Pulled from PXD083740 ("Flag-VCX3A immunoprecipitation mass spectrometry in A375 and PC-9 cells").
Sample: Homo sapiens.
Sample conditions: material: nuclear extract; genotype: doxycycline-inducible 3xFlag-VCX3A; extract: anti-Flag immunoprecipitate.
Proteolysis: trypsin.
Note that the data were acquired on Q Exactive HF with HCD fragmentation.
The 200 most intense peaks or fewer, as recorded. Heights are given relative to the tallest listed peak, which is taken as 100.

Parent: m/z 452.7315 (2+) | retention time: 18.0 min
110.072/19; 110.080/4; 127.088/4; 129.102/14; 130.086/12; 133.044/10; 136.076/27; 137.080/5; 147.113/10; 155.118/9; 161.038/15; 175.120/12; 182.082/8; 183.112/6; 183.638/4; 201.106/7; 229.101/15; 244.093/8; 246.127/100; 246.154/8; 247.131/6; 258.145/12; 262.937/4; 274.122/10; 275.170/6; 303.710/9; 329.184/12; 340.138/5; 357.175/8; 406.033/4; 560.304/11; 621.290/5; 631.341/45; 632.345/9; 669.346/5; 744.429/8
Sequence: C[+57.0215]IAGDLQK (prob. 99%)
Modified residues: carbamidomethylation on C1; Calculated monoisotopic mass: 903.4484 Da; Matched intensity: 59%; Bond coverage: 5 of 7; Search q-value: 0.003; Measured neutral mass: 903.448 Da
Identified fragments: 147.113 = y1; 275.170 = y2; 560.304 = y5; 631.341 = y6; 744.429 = y7; 274.122 = b2; 129.102 = y1-18; 130.086 = y1-17; 258.145 = y2-17; 133.044 = a1; 246.127 = a2; 244.093 = AGD internal; 357.175 = DLQ internal; 247.131 = a2 M+1; 632.345 = y6 M+1